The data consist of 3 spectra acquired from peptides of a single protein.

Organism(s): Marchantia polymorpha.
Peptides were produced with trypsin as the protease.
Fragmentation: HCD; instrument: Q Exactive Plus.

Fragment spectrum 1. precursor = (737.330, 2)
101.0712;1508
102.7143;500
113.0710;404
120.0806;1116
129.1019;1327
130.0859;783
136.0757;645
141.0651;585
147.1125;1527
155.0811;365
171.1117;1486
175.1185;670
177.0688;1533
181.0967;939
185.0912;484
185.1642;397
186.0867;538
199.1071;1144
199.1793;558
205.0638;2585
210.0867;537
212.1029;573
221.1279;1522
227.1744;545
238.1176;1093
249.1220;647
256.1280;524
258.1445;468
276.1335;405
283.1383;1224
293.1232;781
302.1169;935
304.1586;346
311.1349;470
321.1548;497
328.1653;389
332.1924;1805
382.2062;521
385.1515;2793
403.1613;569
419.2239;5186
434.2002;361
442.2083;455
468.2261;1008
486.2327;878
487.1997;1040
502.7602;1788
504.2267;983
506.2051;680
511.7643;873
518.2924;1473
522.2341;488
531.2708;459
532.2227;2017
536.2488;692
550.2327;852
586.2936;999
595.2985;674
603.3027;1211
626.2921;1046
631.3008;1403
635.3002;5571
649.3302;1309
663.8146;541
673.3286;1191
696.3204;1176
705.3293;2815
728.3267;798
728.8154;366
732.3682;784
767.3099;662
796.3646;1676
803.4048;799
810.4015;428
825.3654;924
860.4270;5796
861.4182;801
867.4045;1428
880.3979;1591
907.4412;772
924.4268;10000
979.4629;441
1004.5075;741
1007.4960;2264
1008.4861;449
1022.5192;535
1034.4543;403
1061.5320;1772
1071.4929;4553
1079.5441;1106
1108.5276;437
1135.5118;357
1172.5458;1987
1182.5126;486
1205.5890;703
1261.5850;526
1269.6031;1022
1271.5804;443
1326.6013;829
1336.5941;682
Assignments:
147.11	y1
332.19	y3
419.22	y4
518.29	y5
649.33	y6
796.36	y7
867.40	y8
434.20	y8^2+
924.43	y9
1071.49	y10
536.25	y10^2+
1172.55	y11
1269.60	y12
635.30	y12^2+
1326.60	y13
663.81	y13^2+
205.06	b2
302.12	b3
403.16	b4
550.23	b5
129.10	y1-H2O
130.09	y1-NH3
258.14	y2-NH3
732.37	y7-CH4SO
803.40	y8-CH4SO
860.43	y9-CH4SO
1007.50	y10-CH4SO
1205.59	y12-CH4SO
603.30	y12-CH4SO^2+
626.29	y12-H2O^2+
141.07	b2-CH4SO
238.12	b3-CH4SO
385.15	b4-H2O
486.23	b5-CH4SO
532.22	b5-H2O
177.07	a2
522.23	a5
705.33	parent-CH4SO^2+
728.33	parent-H2O^2+
728.82	parent-NH3^2+
155.08	internal GP
171.11	internal PT-CO
181.10	internal PT-H2O
186.09	internal GQ
199.11	internal PT
221.13	internal TF-CO
249.12	internal TF
256.13	internal GPT
276.13	internal FGA
101.07	immonium Q
120.08	immonium F
Candidates, best first: {"M[Oxidation]GPTFGAM[Oxidation]MVSGQK": "fairly high"}

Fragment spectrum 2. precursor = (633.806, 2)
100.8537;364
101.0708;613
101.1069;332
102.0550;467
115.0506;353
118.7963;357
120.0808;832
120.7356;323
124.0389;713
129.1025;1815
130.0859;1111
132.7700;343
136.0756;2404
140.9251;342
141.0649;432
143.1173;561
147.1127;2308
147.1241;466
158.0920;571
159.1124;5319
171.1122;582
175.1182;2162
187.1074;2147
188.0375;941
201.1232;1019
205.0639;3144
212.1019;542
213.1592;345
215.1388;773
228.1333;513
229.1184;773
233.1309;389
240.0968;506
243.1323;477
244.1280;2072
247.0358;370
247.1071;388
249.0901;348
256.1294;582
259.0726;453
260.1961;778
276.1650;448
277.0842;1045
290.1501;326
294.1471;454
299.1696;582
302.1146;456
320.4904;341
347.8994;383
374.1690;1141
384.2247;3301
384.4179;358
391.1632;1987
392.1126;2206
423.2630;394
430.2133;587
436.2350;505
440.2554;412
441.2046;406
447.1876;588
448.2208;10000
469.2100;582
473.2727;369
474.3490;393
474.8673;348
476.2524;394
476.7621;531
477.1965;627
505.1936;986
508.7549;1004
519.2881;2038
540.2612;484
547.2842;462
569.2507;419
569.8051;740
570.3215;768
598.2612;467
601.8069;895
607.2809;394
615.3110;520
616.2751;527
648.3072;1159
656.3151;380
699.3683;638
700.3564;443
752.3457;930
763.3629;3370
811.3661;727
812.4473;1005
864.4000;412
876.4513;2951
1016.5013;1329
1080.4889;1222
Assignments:
147.11	y1
294.15	y2
448.22	y4
547.28	y5
763.36	y7
876.45	y8
187.11	b2
244.13	b3
391.16	b4
129.10	y1-H2O
130.09	y1-NH3
384.22	y4-CH4SO
570.32	y6-CH4SO
699.37	y7-CH4SO
812.45	y8-CH4SO
430.21	y8-NH3^2+
1016.50	y10-CH4SO
159.11	a2
601.81	parent-CH4SO^2+
302.11	internal PGM[Oxidation]
447.19	internal GM[Oxidation]IE
477.20	internal M[Oxidation]IES
101.11	immonium K
102.06	immonium E
Candidates, best first: {"SVGM[Oxidation]IESVPGM[Oxidation]K": "high"}

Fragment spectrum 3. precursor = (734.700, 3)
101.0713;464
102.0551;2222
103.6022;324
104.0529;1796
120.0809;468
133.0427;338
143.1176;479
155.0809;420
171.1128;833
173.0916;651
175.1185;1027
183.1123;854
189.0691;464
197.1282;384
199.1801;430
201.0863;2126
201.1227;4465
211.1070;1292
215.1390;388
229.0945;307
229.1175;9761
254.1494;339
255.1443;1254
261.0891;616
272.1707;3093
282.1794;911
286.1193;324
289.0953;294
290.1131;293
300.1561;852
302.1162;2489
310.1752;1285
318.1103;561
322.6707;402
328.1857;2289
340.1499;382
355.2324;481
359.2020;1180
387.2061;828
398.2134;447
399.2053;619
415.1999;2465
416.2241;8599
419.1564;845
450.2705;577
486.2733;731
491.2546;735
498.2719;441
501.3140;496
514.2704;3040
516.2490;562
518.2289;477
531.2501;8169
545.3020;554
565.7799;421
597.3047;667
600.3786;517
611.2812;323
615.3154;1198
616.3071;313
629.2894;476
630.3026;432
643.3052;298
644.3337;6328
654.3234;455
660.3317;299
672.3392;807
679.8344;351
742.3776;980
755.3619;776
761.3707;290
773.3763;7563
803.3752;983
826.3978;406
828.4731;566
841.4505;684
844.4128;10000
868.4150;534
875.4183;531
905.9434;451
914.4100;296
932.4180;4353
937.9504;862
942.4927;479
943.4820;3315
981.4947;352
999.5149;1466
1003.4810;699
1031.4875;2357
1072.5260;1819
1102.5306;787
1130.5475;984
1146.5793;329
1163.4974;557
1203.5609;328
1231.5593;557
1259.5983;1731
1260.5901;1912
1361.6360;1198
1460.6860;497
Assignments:
175.12	y1
272.17	y2
359.20	y3
416.22	y4
531.25	y5
644.33	y6
322.67	y6^2+
773.38	y7
844.41	y8
943.48	y9
1072.53	y10
1203.56	y11
1260.59	y12
1361.64	y13
937.95	y18^2+
229.12	b2
328.19	b3
629.29	b6
742.38	b7
841.45	b8
942.49	b9
999.51	b10
1130.55	b11
1259.60	b12
255.14	y2-NH3
398.21	y4-H2O
755.36	y7-H2O
826.40	y8-H2O
211.11	b2-H2O
310.18	b3-H2O
611.28	b6-H2O
102.06	a1
201.12	a2
143.12	internal VA-CO
155.08	internal PG
171.11	internal VA
173.09	internal AE-CO
189.07	internal GM
197.13	internal VP
201.09	internal AE
254.15	internal VPG
261.09	internal ME
300.16	internal EVA
302.12	internal PGM[Oxidation]
318.11	internal GME
415.20	internal PGM[Oxidation]I
419.16	internal TGME
514.27	internal PGM[Oxidation]IV
615.32	internal PGM[Oxidation]IVT
104.05	immonium M
Candidates, best first: {"EVVPGM[Oxidation]IVTGMEVAEIDGSPR": "high"}

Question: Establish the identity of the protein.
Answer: Thiamine thiazole synthase, chloroplastic (THI1, A0A176WS53).

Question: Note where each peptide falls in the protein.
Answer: SVGMIESVPGMK (257-268), EVVPGMIVTGMEVAEIDGSPR (285-305), MGPTFGAMMVSGQK (306-319).

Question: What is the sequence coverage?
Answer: Coverage = 47/359 residues = 13%.